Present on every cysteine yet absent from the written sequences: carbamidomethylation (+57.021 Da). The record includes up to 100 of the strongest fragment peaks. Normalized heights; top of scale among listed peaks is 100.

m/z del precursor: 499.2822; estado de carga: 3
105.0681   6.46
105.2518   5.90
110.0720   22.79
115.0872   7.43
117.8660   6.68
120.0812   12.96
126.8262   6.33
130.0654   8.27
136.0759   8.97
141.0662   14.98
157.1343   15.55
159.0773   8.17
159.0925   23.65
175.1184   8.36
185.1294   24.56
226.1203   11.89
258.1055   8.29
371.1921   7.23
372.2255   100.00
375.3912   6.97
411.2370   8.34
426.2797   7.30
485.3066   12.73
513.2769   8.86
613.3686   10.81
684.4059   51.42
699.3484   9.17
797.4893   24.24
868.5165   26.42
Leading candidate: AN[Deamidated]AIAWALAQIPQK, probability 95%
Molecular formula: C69H110N18O19; Matched intensity: 70%; Cleavages seen: 8 of 13; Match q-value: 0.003; Measured neutral mass: 1494.825 Da; Residues the ladder does not order: A1-A3, A5-W6, P12-K14
Fragment matches: 157.1343 (internal AI-CO) | 159.0773 (a2) | 159.0925 (imm. W) | 185.1294 (internal AI) | 226.1203 (internal PQ) | 258.1055 (b3) | 371.1921 (b4) | 372.2255 (y3) | 485.3066 (y4) | 613.3686 (y5) | 684.4059 (y6) | 699.3484 (b7) | 797.4893 (y7) | 868.5165 (y8)

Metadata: The sample comes from Mus musculus. The digestion used trypsin. Recorded with HCD fragmentation (instrument: Q Exactive).